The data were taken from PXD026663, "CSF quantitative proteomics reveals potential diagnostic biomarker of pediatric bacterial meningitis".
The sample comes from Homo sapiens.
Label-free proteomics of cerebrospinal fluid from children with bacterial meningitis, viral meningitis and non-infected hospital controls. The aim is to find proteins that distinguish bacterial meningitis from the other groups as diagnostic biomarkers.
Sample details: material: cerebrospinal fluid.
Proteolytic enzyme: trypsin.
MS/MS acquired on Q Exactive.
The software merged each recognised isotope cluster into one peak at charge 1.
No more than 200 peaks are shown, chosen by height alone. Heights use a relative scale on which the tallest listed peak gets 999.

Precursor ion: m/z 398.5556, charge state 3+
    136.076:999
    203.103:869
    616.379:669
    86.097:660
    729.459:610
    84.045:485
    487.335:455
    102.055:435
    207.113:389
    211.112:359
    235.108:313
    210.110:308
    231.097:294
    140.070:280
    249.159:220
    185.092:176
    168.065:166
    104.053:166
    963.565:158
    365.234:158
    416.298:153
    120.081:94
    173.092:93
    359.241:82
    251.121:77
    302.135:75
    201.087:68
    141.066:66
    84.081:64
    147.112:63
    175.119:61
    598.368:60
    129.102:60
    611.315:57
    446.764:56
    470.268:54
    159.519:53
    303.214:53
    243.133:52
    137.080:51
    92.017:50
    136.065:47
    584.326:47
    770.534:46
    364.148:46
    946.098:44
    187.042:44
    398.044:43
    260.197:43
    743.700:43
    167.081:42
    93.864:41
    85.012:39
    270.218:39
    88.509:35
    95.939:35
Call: TEAYLEAIRK (high, 99%)
Modifications: none | Monoisotopic mass: 1192.6452 Da | Precursor error: -0.2 ppm | Bonds covered: 8 of 9 | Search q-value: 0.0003 | Protein: Secretogranin-3 (SCG3, Q8WXD2) | Residues: 405-414 | Taxon: Homo sapiens | Order not fixed by the main ion series: T1-E2
Marked peaks: 84.05 imm E-H2O, 84.08 imm K-NH3, 86.10 imm L/I, 102.06 imm E, 129.10 y1-H2O, 136.08 imm Y, 137.08 imm Y M+1, 147.11 y1, 173.09 int(EA-CO), 201.09 int(EA), 203.10 a2, 207.11 int(AY-CO), 231.10 b2, 235.11 int(AY), 243.13 int(LE), 302.14 b3, 303.21 y2, 364.15 int(EAY), 365.23 y6²⁺, 416.30 y3, 446.76 y7²⁺, 470.27 int(EAIR), 487.34 y4, 598.37 y5-H2O, 616.38 y5, 729.46 y6, 963.57 y8